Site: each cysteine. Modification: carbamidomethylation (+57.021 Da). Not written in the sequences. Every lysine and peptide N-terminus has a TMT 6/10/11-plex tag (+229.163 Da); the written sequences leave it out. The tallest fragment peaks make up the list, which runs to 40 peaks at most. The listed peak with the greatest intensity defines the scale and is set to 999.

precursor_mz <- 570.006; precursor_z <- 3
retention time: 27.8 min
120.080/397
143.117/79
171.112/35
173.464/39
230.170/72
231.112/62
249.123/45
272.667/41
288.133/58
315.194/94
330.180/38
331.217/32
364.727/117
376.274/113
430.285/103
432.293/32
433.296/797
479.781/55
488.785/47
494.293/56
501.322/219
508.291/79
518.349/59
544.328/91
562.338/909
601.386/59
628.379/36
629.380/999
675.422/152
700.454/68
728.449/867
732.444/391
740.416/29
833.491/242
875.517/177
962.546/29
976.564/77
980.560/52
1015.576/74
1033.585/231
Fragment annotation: 376.274 is y1 +K; 433.296 is y2 +G; 562.338 is y3 +E; 675.422 is y4 +I; 732.444 is y5 +G; 833.491 is y6 +T; 980.560 is y7 +F; 331.217 is b1 +T; 430.285 is b2 +V; 501.322 is b3 +A; 629.380 is b4 +Q; 728.449 is b5 +V; 875.517 is b6 +F; 976.564 is b7 +T; 1033.585 is b8 +G; 544.328 is y3-H2O; 272.667 is y3-H2O 2+; 962.546 is y7-H2O; 1015.576 is b8-H2O; 601.386 is a4; 700.454 is a5; 143.117 is int VA-CO; 171.112 is int VA; 231.112 is int FT-H2O; 249.123 is int FT; 120.080 is F immonium; 230.170 is tag ion
Ranking:
1. TVAQVFTGIEGK [0.99]
Modifications: only the fixed ones
Formula: C72[13C]8H132N16[15N]2O22
Backbone bonds with an ion: 11 of 11
Source protein: ATP synthase subunit beta (CTHT_0006240, G0RYC9)
Taxon: Chaetomium thermophilum
Measured neutral mass: 1706.996 Da
Order taken from the database: none

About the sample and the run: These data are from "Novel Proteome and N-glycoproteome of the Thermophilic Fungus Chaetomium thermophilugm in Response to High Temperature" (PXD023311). The sample under study is from Thermochaetoides thermophila. Recorded for this sample: strain: CGMCC 3.17990; material: mycelium; medium: CCM medium; time: 3 days growth; temperature: 30, 50 and 55 °C mixed in one TMT set; fraction: 15. enzyme=trypsin. Data were collected with HCD fragmentation on Q Exactive Plus.